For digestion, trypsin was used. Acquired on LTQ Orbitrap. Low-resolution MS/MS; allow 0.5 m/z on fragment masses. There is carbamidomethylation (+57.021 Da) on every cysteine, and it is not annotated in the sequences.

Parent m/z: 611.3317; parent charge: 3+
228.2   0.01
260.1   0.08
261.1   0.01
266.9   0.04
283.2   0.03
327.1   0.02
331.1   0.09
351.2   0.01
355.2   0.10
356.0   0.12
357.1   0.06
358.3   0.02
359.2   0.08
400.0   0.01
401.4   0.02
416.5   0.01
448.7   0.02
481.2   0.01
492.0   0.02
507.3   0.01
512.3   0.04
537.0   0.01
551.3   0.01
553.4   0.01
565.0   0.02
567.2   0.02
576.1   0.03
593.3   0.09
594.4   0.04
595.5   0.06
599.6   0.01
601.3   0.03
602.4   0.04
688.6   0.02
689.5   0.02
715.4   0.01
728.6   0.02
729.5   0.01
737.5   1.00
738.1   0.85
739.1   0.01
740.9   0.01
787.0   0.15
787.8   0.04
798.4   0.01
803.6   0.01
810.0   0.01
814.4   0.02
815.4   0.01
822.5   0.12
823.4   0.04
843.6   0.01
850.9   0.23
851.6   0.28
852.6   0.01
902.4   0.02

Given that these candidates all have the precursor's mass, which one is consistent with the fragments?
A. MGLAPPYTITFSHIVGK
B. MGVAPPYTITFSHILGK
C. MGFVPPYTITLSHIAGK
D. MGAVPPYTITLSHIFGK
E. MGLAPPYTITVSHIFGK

Candidate D.

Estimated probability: 0.99
Assigned peaks: 260.1 (b3+); 331.1 (a4+); 359.2 (b4+); 601.3 (y5+); 737.5 (y13++); 787.0 (y14++); 822.5 (y15++); 850.9 (y16++); 902.4 (y8+)